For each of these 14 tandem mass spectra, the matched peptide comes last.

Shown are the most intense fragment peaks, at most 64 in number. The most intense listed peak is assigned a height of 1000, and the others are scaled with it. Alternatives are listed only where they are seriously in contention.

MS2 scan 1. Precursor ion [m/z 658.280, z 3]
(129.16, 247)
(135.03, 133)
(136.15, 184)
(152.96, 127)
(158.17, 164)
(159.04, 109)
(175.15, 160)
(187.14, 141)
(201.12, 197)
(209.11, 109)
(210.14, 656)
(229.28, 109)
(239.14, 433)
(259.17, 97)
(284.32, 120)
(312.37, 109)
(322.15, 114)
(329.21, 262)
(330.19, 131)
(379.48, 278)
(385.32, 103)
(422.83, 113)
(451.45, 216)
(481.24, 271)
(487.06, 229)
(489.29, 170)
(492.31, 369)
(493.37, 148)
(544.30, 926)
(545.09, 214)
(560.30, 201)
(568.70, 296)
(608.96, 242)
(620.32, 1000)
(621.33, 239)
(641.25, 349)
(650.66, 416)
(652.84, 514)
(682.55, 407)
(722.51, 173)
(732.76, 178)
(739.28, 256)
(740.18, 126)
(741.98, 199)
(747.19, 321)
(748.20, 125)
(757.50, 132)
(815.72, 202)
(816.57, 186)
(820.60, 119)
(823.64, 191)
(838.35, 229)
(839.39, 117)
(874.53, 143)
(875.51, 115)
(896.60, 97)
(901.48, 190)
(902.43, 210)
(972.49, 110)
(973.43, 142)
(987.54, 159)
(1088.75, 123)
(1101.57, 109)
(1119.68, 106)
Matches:
1) DC[+125.0477]HEEVYAGSHQYPGR - 0.90
Assigned peaks: 136.15 is imm. Y; 158.17 is y1-NH3; 175.15 is y1; 329.21 is y3; 379.48 is y10(3+) or y6(2+); 422.83 is y7(2+); 451.45 is y8(2+); 481.24 is b3; 487.06 is y9(2+); 492.31 is y4; 493.37 is y4 isotope; 544.30 is y14(3+); 608.96 is b10(2+) or y11-H2O(2+); 620.32 is y5; 621.33 is y5 isotope; 682.55 is y12(2+); 739.28 is b5; 740.18 is b5 isotope; 747.19 is y13(2+); 757.50 is y6; 815.72 is y14(2+); 838.35 is b6; 839.39 is b6 isotope; 901.48 is y8; 972.49 is y9; 973.43 is a7

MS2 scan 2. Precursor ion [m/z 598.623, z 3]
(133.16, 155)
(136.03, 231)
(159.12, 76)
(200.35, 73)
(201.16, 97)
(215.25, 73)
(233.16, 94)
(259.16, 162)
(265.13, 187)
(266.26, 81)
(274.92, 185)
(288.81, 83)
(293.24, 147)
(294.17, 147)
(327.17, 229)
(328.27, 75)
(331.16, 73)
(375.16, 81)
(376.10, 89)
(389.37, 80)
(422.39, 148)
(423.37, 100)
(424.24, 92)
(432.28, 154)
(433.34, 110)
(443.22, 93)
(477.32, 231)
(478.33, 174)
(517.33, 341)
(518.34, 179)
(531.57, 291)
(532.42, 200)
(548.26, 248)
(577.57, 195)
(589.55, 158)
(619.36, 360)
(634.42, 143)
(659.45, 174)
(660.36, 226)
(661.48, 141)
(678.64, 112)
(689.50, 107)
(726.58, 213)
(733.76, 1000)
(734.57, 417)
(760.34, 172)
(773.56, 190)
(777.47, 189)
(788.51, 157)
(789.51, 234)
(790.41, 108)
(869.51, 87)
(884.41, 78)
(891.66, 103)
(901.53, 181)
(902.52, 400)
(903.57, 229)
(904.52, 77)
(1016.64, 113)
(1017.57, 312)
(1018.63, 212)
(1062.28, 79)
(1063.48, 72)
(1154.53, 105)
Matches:
1) HHNQPYC[+125.0477]GIAPYIR - 0.90
Assigned peaks: 136.03 is imm. Y; 259.16 is b4(2+); 389.37 is b6(2+) or b3; 517.33 is b4; 548.26 is y4; 619.36 is y5; 760.34 is y12(2+) or b6-NH3; 777.47 is b6; 789.51 is y7; 790.41 is y7 isotope; 1017.57 is y8; 1018.63 is y8 isotope; 1062.28 is b8

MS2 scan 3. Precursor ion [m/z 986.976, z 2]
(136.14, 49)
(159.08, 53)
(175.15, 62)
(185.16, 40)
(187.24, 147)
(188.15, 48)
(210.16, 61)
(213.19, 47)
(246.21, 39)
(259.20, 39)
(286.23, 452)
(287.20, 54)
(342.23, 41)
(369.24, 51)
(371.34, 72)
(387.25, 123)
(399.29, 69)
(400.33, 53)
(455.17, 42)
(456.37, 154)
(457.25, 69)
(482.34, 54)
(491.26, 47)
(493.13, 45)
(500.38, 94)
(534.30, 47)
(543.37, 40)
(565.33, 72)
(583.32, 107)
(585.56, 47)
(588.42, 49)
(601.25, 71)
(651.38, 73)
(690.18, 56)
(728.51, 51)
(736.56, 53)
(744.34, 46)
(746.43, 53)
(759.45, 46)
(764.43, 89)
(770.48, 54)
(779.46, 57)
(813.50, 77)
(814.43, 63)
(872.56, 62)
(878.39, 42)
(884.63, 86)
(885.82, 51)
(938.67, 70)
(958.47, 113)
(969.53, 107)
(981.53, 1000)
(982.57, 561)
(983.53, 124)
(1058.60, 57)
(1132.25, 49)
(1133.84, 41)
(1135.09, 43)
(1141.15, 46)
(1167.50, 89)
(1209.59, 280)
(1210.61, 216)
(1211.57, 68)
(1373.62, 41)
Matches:
1) GEVITTYC[+125.0477]PANNEPIAR - 0.90
Assigned peaks: 136.14 is imm. Y; 159.08 is a2; 175.15 is y1; 187.24 is b2; 246.21 is y2; 286.23 is b3; 342.23 is y3-NH3; 371.34 is a4; 399.29 is b4; 456.37 is y4; 482.34 is b5-H2O; 500.38 is b5; 583.32 is b6-H2O; 601.25 is b6; 736.56 is a7; 746.43 is b7-H2O; 764.43 is b7; 813.50 is y7; 884.63 is y8; 885.82 is y8 isotope; 958.47 is y16(2+); 981.53 is y9; 982.57 is y9 isotope; 1209.59 is y10; 1210.61 is y10 isotope

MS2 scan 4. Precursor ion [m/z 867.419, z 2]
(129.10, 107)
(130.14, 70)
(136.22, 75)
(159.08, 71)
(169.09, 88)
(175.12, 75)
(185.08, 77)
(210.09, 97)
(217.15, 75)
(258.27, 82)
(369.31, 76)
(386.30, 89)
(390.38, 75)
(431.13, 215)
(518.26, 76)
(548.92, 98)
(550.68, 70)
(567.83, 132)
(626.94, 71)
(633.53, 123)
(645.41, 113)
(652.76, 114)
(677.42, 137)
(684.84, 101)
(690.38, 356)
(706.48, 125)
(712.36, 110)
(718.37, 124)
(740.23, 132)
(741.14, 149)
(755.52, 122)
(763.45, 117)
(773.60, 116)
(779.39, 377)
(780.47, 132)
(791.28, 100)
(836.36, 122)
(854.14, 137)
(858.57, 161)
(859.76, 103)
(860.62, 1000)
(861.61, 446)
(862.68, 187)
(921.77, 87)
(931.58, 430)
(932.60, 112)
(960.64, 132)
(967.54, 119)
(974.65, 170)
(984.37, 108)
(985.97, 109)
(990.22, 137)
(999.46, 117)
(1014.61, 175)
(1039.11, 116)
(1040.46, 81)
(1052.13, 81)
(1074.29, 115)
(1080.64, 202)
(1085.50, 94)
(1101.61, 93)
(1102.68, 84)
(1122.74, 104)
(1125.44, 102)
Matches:
1) C[+125.0477]SDSDGLAPPQHLIR - 0.90
Assigned peaks: 175.12 is y1; 431.13 is b3; 518.26 is b4; 690.38 is b6; 763.45 is y6; 858.57 is prec-H2O(2+); 860.62 is y7; 861.61 is y7 isotope; 931.58 is y8; 932.60 is y8 isotope; 1101.61 is y10

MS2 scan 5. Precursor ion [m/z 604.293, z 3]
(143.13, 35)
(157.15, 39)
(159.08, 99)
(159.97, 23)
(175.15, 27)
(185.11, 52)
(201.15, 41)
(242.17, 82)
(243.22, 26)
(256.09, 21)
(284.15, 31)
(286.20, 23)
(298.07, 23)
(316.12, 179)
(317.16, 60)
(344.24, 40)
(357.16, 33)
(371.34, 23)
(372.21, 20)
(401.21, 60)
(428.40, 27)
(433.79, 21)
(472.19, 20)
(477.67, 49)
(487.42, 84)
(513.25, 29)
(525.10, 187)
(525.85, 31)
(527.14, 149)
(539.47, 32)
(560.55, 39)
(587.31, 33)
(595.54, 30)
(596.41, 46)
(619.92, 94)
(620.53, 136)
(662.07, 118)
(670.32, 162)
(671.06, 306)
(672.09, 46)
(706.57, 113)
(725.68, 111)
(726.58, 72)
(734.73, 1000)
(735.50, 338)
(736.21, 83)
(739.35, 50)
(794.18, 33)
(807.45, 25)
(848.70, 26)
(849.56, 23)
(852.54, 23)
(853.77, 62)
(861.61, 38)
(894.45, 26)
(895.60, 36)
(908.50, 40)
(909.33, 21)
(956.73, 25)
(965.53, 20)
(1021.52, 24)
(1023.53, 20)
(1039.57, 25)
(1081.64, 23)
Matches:
1) DC[+125.0477]GATWVVLGHSERR - 0.90
Assigned peaks: 159.08 is imm. W; 175.15 is y1; 316.12 is a2; 344.24 is b2; 401.21 is b3; 472.19 is b4; 527.14 is y9(2+) or b9-H2O(2+); 619.92 is y10(2+); 670.32 is y11(2+); 725.68 is y13-H2O(2+); 734.73 is y13(2+)

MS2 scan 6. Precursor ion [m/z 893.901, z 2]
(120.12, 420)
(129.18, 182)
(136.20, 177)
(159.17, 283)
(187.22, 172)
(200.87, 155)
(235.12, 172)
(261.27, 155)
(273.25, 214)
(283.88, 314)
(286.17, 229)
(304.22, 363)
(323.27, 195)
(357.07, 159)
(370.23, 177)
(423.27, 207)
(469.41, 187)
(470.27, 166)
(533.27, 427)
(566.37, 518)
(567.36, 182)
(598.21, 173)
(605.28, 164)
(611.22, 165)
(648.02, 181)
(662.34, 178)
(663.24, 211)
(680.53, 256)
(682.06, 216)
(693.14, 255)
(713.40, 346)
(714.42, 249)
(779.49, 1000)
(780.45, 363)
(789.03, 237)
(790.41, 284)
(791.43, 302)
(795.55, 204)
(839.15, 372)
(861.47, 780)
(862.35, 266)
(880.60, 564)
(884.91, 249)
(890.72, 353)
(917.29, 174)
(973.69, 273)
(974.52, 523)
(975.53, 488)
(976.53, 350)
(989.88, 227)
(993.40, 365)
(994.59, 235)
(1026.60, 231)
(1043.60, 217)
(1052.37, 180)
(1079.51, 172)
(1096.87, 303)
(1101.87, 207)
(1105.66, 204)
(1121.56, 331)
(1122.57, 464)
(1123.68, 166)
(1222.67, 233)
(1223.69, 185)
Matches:
1) TSDFNTFLAQEGC[+125.0477]TK - 0.90
Assigned peaks: 120.12 is imm. F; 129.18 is y1-H2O; 286.17 is b3-H2O; 304.22 is b3; 423.27 is a4; 533.27 is y4; 662.34 is y5; 790.41 is y6; 861.47 is y7; 862.35 is y7 isotope; 884.91 is prec-H2O(2+); 974.52 is y8; 1121.56 is y9; 1222.67 is y10; 1223.69 is y10 isotope

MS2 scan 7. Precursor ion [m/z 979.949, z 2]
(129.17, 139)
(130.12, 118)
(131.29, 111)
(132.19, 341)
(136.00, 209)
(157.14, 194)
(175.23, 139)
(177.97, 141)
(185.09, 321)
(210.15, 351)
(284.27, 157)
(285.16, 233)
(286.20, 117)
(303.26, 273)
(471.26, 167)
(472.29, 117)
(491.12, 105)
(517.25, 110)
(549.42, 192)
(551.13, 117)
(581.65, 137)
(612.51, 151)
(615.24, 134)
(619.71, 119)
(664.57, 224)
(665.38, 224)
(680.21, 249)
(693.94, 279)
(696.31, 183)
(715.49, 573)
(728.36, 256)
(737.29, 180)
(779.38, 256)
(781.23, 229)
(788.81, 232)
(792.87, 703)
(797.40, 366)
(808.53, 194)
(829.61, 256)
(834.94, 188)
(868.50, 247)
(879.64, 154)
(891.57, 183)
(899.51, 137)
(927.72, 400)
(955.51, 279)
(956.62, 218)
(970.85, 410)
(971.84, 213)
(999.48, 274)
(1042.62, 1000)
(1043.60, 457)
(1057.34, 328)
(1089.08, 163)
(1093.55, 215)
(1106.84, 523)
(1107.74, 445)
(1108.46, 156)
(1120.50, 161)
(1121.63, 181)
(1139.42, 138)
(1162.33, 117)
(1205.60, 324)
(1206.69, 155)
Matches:
1) ALVNC[+125.0477]QYSSATFSTGER - 0.90
Assigned peaks: 136.00 is imm. Y; 157.14 is a2 or y1-H2O; 175.23 is y1; 185.09 is b2; 284.27 is b3; 549.42 is y5; 696.31 is y6; 737.29 is b6-NH3; 779.38 is y7-H2O; 797.40 is y7; 868.50 is y8; 899.51 is b7-H2O; 955.51 is y9; 956.62 is y9 isotope; 970.85 is prec-H2O(2+); 1042.62 is y10; 1043.60 is y10 isotope; 1205.60 is y11; 1206.69 is y11 isotope

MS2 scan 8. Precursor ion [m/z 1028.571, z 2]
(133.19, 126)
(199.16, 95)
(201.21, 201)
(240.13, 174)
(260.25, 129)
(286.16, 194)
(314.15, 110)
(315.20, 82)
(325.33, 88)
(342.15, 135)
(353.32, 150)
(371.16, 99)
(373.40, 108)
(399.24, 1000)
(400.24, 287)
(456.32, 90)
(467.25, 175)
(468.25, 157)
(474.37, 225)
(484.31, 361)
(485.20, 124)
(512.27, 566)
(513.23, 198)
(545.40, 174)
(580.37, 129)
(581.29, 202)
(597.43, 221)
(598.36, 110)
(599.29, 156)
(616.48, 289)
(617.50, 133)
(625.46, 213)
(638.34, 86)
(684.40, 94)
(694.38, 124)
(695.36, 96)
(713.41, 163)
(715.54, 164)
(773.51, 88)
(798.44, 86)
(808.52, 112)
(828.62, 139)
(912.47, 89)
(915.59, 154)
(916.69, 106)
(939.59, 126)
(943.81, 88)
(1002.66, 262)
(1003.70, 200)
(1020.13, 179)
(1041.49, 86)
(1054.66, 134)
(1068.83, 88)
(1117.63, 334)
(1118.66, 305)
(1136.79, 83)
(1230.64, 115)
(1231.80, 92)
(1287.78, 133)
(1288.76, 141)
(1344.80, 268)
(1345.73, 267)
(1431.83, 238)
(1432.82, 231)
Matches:
1) IGC[+125.0477]LLSGGLDSSLVAATLLK - 0.90
Assigned peaks: 260.25 is y2; 371.16 is a3; 373.40 is y3; 399.24 is b3; 400.24 is b3 isotope; 456.32 is y4-H2O; 474.37 is y4; 484.31 is a4; 512.27 is b4; 513.23 is b4 isotope; 545.40 is y5; 597.43 is a5; 616.48 is y6; 617.50 is y6 isotope; 625.46 is b5; 684.40 is a6; 694.38 is b6-H2O; 715.54 is y7; 798.44 is a8; 808.52 is b8-H2O; 828.62 is y8; 915.59 is y9; 916.69 is y9 isotope; 939.59 is b9; 943.81 is y18(2+); 1002.66 is y10; 1003.70 is y10 isotope; 1054.66 is b10; 1117.63 is y11; 1230.64 is y12; 1231.80 is y12 isotope; 1287.78 is y13; 1344.80 is y14; 1345.73 is y14 isotope; 1431.83 is y15; 1432.82 is y15 isotope

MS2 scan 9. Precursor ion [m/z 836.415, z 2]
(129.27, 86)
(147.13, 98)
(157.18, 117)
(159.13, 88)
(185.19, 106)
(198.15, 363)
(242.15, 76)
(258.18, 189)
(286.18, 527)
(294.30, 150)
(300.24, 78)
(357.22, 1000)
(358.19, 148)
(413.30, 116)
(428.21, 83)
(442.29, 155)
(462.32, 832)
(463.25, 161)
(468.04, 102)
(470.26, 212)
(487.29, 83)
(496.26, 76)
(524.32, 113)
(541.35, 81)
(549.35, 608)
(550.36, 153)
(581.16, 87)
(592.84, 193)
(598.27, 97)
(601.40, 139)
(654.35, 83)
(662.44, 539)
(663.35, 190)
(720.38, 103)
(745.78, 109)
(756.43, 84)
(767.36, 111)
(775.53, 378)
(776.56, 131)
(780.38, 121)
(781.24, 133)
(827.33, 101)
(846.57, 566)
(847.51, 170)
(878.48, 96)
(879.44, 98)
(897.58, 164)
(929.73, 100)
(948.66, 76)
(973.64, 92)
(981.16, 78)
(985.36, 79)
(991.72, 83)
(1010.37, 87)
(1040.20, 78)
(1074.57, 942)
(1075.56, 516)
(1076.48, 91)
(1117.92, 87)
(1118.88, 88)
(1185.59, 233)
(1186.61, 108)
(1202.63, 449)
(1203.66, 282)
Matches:
1) GC[+125.0477]ALQC[+125.0477]AILSPAFK - 0.90
Assigned peaks: 147.13 is y1; 258.18 is a2; 286.18 is b2; 294.30 is y2; 357.22 is b3; 358.19 is b3 isotope; 442.29 is a4; 462.32 is y4; 463.25 is y4 isotope; 470.26 is b4; 549.35 is y5; 550.36 is y5 isotope; 598.27 is b5; 662.44 is y6; 663.35 is y6 isotope; 775.53 is y7; 776.56 is y7 isotope; 827.33 is prec-H2O(2+); 846.57 is y8; 847.51 is y8 isotope; 879.44 is b7-H2O; 1010.37 is b8; 1074.57 is y9; 1075.56 is y9 isotope; 1202.63 is y10; 1203.66 is y10 isotope

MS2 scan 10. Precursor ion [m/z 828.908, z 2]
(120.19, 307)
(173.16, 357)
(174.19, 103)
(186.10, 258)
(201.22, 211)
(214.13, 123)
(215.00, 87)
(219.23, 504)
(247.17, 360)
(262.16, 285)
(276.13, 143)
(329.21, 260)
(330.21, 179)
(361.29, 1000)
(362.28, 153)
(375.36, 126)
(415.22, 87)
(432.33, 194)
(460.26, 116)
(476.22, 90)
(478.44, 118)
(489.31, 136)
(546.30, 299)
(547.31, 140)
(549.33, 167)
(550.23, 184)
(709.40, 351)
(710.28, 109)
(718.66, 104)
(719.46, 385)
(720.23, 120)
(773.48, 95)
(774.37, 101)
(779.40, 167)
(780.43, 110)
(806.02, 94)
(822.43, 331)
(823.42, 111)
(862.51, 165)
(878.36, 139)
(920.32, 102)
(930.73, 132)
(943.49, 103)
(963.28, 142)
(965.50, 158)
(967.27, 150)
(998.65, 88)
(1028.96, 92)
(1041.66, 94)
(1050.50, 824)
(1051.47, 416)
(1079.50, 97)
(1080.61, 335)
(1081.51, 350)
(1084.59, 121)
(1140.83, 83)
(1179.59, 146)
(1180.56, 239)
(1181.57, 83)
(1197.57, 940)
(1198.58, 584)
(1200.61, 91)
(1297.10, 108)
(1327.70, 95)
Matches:
1) VFNVFC[+125.0477]LYGNVEK - 0.90
Assigned peaks: 120.19 is imm. F; 219.23 is a2; 247.17 is b2; 276.13 is y2; 361.29 is b3; 362.28 is b3 isotope; 375.36 is y3; 432.33 is a4; 460.26 is b4; 489.31 is y4; 546.30 is y5; 547.31 is y5 isotope; 709.40 is y6; 710.28 is y6 isotope; 779.40 is y12(2+); 822.43 is y7; 823.42 is y7 isotope; 1050.50 is y8; 1051.47 is y8 isotope; 1179.59 is y9-H2O; 1180.56 is y9-NH3; 1181.57 is y9-NH3 isotope; 1197.57 is y9; 1198.58 is y9 isotope

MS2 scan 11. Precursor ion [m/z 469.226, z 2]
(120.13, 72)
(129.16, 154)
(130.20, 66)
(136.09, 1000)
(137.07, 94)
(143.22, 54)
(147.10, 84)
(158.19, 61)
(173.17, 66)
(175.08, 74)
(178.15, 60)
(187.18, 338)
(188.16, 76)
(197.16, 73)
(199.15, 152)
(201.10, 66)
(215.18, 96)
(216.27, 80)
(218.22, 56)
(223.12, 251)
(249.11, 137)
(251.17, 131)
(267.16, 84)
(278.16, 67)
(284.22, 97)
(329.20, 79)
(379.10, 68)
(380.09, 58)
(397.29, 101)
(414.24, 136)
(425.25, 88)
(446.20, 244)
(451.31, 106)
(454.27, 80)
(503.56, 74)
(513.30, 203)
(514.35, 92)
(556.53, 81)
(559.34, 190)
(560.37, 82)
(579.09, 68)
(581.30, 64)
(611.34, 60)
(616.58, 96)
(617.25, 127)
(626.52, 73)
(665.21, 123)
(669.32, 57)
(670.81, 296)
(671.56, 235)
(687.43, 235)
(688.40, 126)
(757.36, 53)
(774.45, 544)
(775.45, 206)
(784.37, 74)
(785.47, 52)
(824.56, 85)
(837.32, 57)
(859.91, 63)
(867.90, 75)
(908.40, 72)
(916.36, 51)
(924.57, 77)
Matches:
1) YSQIC[+125.0477]AK - 0.90
Assigned peaks: 129.16 is y1-H2O; 147.10 is y1; 201.10 is y2-NH3; 218.22 is y2; 223.12 is a2; 251.17 is b2; 446.20 is y3; 559.34 is y4; 560.37 is y4 isotope; 687.43 is y5; 688.40 is y5 isotope; 757.36 is y6-NH3; 774.45 is y6; 775.45 is y6 isotope

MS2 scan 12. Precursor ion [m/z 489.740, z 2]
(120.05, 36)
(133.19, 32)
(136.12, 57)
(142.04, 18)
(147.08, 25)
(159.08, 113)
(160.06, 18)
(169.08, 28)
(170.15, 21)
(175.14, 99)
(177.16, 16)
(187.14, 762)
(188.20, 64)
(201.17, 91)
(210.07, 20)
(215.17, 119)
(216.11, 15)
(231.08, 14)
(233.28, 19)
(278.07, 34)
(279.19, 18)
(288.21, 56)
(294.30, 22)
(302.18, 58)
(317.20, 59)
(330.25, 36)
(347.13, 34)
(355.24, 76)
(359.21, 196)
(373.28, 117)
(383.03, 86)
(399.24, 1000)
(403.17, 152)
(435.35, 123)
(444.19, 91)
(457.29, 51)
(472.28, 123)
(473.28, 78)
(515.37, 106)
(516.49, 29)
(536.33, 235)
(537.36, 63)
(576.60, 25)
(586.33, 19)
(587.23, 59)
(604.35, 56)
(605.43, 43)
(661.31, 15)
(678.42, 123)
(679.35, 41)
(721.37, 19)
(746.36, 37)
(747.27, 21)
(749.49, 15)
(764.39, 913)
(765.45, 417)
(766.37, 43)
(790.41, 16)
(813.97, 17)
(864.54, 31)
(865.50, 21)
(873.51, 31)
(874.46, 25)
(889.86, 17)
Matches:
1) DVC[+125.0477]TFLR - 0.90
Assigned peaks: 120.05 is imm. F; 175.14 is y1; 187.14 is a2; 215.17 is b2; 288.21 is y2; 383.03 is y5(2+); 435.35 is y3; 536.33 is y4; 537.36 is y4 isotope; 746.36 is y5-H2O; 764.39 is y5; 765.45 is y5 isotope

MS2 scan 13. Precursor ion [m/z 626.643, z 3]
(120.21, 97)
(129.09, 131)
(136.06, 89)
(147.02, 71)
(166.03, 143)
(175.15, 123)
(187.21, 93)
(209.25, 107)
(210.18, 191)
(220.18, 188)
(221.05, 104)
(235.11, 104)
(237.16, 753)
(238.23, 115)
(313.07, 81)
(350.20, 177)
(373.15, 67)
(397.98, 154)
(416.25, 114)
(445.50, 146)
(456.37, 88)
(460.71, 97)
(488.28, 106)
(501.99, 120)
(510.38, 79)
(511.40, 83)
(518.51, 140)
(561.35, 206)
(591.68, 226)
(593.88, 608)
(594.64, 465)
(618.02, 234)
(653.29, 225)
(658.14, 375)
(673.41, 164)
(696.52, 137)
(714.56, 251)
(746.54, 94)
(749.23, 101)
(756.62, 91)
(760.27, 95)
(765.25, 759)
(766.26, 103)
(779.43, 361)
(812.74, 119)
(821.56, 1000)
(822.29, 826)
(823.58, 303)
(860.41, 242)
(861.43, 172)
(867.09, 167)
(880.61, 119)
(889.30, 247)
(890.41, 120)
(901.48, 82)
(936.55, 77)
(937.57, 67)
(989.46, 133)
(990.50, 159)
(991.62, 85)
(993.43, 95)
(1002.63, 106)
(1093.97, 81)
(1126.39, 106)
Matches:
1) VHITLSTHEC[+125.0477]AGLSER - 0.90
Assigned peaks: 175.15 is y1; 209.25 is a2; 237.16 is b2; 350.20 is b3; 373.15 is y3-H2O; 445.50 is b8(2+); 561.35 is y5; 593.88 is y15(3+); 658.14 is y11(2+); 714.56 is y12(2+); 765.25 is y13(2+); 821.56 is y14(2+); 860.41 is y7; 861.43 is y7 isotope; 989.46 is y8; 1126.39 is y9

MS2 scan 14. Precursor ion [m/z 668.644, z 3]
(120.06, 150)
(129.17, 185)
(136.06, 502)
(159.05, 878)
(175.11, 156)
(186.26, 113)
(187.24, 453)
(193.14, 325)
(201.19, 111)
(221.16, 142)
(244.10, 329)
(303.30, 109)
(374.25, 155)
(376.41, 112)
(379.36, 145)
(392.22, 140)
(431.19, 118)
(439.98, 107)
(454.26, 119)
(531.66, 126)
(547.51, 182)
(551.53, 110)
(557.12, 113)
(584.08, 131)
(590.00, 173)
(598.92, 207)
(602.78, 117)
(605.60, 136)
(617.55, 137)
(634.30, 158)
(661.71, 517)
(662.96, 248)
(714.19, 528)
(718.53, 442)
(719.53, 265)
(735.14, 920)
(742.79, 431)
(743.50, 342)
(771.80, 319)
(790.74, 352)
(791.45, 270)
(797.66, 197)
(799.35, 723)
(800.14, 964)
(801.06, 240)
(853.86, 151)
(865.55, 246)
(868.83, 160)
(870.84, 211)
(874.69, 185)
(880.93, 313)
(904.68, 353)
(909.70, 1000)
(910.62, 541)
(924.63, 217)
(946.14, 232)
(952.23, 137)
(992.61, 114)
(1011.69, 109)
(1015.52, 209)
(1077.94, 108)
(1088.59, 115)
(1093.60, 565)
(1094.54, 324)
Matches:
1) DAGYEFDIC[+125.0477]FTSVQKR - 0.90
Assigned peaks: 120.06 is imm. F; 136.06 is imm. Y; 159.05 is a2; 175.11 is y1; 187.24 is b2; 244.10 is b3; 303.30 is y2; 431.19 is y3; 547.51 is y8(2+); 617.55 is y5; 661.71 is y10(2+); 718.53 is y6; 719.53 is y6 isotope; 735.14 is y11(2+); 799.35 is y12(2+); 865.55 is y7; 880.93 is y13(2+); 909.70 is y14(2+); 1093.60 is y8; 1094.54 is y8 isotope

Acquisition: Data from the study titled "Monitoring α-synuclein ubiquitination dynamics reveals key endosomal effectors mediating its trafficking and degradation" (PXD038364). The sample was obtained from Homo sapiens. The study asks how newly ubiquitinated alpha-synuclein is trafficked and degraded, using a fluorescence complementation assay in living cells. Alpha-synuclein immunoprecipitates from HEK293 cells co-expressing alpha-synuclein with wild-type or conjugation-deficient (deltaGG) ubiquitin were analysed by label-free LC-MS/MS to find interacting proteins and ubiquitin chain types. Enzyme: trypsin. Expect fragment mass errors of up to 0.5 m/z.